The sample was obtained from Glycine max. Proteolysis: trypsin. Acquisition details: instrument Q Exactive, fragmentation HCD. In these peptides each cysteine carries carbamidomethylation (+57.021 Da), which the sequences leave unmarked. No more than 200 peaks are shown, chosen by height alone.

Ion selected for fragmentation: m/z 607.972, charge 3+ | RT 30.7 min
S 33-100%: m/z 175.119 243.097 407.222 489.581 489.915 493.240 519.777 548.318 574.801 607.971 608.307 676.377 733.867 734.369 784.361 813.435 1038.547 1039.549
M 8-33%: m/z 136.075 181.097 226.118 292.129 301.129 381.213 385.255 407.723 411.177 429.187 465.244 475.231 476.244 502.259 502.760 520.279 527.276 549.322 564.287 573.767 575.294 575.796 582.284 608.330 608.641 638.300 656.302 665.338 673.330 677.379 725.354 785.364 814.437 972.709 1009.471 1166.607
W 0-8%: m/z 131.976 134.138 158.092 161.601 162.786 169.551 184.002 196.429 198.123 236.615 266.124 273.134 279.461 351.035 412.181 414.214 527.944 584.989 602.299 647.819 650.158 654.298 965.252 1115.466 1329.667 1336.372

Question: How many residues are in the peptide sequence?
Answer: Length: 14 residues.

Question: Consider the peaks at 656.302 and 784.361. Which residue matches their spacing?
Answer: Measured gap 128.059 versus residue mass 128.059: a match to glutamine (Q).

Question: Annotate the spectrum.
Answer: 175.119: y1, 385.255: y3, 548.318: y4, 676.377: y5, 813.435: y6, 407.222: y6++, 1038.547: y8, 519.777: y8++, 1166.607: y9, 1329.667: y10, 665.338: y10++, 733.867: y11++, 489.581: y11+++, 527.276: y12+++, 243.097: b2, 493.240: b4, 656.302: b5, 784.361: b6, 1009.471: b8, 573.767: b9++, 158.092: y1-NH3, 575.294: y9-NH3++, 725.354: y11-NH3++, 475.231: b4-H2O, 465.244: a4, 602.299: precursor-NH3+++, 607.971: precursor+++, 198.123: int QP-CO, 226.118: int QP, 266.124: int QH, 273.134: int HY-CO, 292.129: int YQ, 301.129: int HY, 414.214: int LHY, 429.187: int HYQ, 654.298: int PQHQY, 136.075: imm. Y, 407.723: y6++ M+1, 489.915: y11+++ M+1, 520.279: y8++ M+1, 549.322: y4 M+1, 575.796: y9-NH3++ M+1, 608.307: precursor+++ M+1, 608.641: precursor+++ M+2, 677.379: y5 M+1, 734.369: y11++ M+1, 785.364: b6 M+1, 814.437: y6 M+1, 1039.549: y8 M+1

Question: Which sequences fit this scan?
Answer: (+42.01)-AELHYQPQHQYPLR
Confidence: 99%